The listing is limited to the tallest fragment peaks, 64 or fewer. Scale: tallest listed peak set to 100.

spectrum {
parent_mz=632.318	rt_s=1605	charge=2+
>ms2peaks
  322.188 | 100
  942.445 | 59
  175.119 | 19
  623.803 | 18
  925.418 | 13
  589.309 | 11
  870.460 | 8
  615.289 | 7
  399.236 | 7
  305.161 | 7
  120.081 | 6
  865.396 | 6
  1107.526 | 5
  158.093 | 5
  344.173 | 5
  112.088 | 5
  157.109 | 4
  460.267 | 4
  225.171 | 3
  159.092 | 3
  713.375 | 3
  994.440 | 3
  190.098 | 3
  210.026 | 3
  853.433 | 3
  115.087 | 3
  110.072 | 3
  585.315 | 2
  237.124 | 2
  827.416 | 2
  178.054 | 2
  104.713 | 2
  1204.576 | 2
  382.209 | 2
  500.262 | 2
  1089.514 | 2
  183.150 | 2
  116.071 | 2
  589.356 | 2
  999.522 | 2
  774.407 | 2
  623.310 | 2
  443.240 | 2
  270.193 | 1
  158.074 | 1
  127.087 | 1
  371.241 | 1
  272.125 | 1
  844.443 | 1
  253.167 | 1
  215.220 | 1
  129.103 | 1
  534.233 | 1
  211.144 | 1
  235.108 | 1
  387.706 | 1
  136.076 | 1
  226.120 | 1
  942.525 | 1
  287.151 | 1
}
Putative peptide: RLEWQNDFR
Confidence: confident, 99%
Alternative assignments: none found
PTMs: none; Theoretical neutral mass: 1262.6156 Da; Matched intensity: 76%; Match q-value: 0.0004; Source protein: Putative Vitamin B12 transporter BtuB (NITINOP_2550, A0A0S4L0I7); Neutral mass: 1262.621 Da; Residues the ladder does not order: none
Peak identities:
175.12  y1
322.19  y2
865.40  y6
994.44  y7
1107.53  y8
270.19  b2
399.24  b3
585.32  b4
713.38  b5
827.42  b6
942.45  b7
1089.51  b8
157.11  y1-H2O
158.09  y1-NH3
305.16  y2-NH3
534.23  y4-NH3
253.17  b2-NH3
382.21  b3-NH3
925.42  b7-NH3
371.24  a3
623.31  precursor-H2O++
623.80  precursor-NH3++
112.09  R-NH3 immonium
120.08  F immonium
159.09  W immonium

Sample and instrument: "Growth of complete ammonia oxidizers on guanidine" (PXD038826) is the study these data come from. The sample originates from Candidatus Nitrospira inopinata. Proteins were proteolysed with trypsin. Spectra were acquired by HCD fragmentation; the instrument was Q Exactive HF.